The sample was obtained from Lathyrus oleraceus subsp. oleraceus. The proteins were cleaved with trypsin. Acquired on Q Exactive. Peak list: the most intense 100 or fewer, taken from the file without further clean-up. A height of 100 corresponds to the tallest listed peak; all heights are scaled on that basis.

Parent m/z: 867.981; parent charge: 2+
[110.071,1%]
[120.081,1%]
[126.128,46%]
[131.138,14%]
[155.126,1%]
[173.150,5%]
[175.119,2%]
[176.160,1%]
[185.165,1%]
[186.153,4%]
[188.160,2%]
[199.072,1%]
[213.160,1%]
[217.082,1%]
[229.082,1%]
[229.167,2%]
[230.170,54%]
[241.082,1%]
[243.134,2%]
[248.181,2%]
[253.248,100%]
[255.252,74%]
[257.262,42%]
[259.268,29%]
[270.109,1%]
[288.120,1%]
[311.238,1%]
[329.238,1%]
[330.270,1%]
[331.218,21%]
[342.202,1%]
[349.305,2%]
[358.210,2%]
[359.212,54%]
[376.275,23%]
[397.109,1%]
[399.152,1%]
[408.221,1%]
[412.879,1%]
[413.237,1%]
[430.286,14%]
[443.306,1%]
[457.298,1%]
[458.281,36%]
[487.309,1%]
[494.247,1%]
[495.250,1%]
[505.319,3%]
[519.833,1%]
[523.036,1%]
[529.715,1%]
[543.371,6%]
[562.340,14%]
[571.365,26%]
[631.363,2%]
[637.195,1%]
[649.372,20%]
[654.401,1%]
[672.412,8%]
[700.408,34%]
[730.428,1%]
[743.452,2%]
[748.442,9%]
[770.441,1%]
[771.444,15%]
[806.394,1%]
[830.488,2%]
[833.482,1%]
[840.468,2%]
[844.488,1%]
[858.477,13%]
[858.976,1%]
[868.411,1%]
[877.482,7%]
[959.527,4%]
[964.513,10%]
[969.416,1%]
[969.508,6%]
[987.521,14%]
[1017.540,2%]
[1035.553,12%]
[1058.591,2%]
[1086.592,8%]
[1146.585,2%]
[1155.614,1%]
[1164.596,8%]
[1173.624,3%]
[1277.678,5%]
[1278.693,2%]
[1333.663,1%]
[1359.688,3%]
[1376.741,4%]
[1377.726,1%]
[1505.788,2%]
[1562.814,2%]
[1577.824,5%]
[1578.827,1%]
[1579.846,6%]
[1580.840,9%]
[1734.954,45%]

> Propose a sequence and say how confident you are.
(tmt)-EVLEASEVSGEK(tmt) 99%

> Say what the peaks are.
reporter ion (126.128); reporter ion (131.138); internal VL-28 (185.165); internal SE-18 (199.072); internal VL (213.160); internal SE (217.082); tag ion (230.170); internal LE (243.134); internal EAS-18 (270.109); internal EAS (288.120); a1 (331.218); internal VLE (342.202); b1 (359.212); y1 (376.275); internal VLEA (413.237); a2 (430.286); b2 (458.281); y2-18 (487.309); y2 (505.319); a3 (543.371); y3 (562.340); b3 (571.365); y4-18 (631.363); y4 (649.372); a4 (672.412); b4 (700.408); y5-18 (730.428); a5 (743.452); y5 (748.442); b5 (771.444); a6 (830.488); b6-18 (840.468); b6 (858.477); y6 (877.482); a7 (959.527); y7 (964.513); b7-18 (969.508); b7 (987.521); y8-18 (1017.540); y8 (1035.553); a8 (1058.591); b8 (1086.592); y9-18 (1146.585); b9-18 (1155.614); y9 (1164.596); b9 (1173.624); y10 (1277.678); b11 (1359.688); y11 (1376.741); precursor (1734.954)

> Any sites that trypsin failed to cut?
None were missed.